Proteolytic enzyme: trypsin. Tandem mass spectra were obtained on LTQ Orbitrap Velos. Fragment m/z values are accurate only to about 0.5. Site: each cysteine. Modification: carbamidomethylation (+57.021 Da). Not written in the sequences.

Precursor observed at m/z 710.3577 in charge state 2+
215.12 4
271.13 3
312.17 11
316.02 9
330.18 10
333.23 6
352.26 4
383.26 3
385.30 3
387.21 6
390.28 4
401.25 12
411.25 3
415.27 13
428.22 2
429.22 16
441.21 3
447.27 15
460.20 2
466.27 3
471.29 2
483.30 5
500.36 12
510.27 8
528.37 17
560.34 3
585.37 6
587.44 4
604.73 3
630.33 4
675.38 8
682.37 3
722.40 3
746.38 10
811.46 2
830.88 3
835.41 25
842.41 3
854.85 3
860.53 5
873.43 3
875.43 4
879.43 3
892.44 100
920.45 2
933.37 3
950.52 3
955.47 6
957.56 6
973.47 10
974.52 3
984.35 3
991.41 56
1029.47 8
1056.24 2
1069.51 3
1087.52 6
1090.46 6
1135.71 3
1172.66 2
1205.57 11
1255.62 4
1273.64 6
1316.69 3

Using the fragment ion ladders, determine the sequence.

The precursor ion at m/z 710.3577 carries charge 2+, so its neutral mass is 1418.701 Da.

y fragments, read from the C-terminus, starting with one water and one proton (19.018):
y2 333.23: +314.21 = possibly K/Q + W
y3 447.27: +114.04 = N
y4 560.34: +113.07 = L/I
y5 675.38: +115.04 = D
y6 835.41: +160.03 = C(+57.02)
y7 892.44: +57.03 = G
y8 991.41: +98.97 = V
y9 1090.46: +99.05 = V
y10 1205.57: +115.11 = D
Last y -> MH+ (whole peptide): 214.14 = possibly D + V, or L/I + T

b series | from N-terminus | start H+ (1.007):
b2 215.12: +214.11 = possibly D + V, or L/I + T
b3 330.18: +115.06 = D
b4 429.22: +99.04 = V
b5 528.37: +99.15 = V
b6 585.37: +57.00 = G
b8 860.53: +275.16 = possibly C(+57.02) + D, or F + K/Q, or K/Q + M(+15.99)
b9 973.47: +112.94 = L/I
b10 1087.52: +114.05 = N
b11 1273.64: +186.12 = W
The whole peptide (MH+ - H2O) lies 128.06 above the last b ion, matching K/Q

So far the sequence reads {214.11}DVVGCDLNW(K/Q), with masses in place of the unread parts. L is written for L/I.

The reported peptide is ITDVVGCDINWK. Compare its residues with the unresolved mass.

214.11 Da is IT, whose residues add up to 214.132.
The whole peptide comes to 1418.686 Da, against 1418.701 measured.

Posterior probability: 99%
Peak assignments:
892.44,y7+
991.41,y8+
835.41,y6+
528.37,b5+
429.22,b4+
447.27,y3+
401.25,a4+
500.36,a5+
1205.57,y10+
312.17,b3-H2O+
330.18,b3+
973.47,b9+
675.38,y5+
510.27,b5-H2O+
1273.64,b11+
1090.46,y9+
333.23,y2+
1087.52,b10+
955.47,b9-H2O+
585.37,b6+
860.53,b8+
875.43,y7-NH3+
215.12,b2+
1255.62,b11-H2O+
842.41,b8-H2O+
1069.51,b10-H2O+
411.25,b4-H2O+
560.34,y4+